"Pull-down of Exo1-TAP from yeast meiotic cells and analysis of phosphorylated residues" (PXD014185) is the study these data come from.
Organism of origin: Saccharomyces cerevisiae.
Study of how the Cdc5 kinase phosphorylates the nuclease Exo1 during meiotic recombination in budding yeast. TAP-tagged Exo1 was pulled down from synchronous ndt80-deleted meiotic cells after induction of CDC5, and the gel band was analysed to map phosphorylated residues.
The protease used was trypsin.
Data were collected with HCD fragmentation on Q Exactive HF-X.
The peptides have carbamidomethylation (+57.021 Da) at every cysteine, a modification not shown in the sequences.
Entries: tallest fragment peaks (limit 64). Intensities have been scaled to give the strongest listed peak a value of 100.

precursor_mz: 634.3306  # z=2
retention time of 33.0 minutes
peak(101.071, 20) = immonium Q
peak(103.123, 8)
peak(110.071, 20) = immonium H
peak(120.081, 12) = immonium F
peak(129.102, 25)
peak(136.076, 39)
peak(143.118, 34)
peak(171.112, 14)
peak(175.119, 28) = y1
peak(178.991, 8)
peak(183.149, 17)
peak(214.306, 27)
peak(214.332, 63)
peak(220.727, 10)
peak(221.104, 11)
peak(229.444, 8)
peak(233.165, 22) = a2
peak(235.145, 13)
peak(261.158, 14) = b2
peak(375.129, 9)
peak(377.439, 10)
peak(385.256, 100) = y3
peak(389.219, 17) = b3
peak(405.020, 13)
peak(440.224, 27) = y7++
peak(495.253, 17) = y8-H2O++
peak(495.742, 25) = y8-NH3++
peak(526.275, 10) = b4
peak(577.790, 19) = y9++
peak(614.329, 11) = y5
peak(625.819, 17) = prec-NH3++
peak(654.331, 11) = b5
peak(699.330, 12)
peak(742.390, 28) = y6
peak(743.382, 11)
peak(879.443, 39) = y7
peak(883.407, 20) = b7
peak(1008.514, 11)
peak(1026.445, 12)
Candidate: LFQHQNDPLR
Probability correct: 0.99
Molecular formula: C56H86N18O16
Mass error: -0.2 ppm
Matched intensity: 57%
Protein: Coatomer subunit gamma (SEC21, P32074)
Species: Saccharomyces cerevisiae
Residues the ladder does not order: N6-D7, P8-L9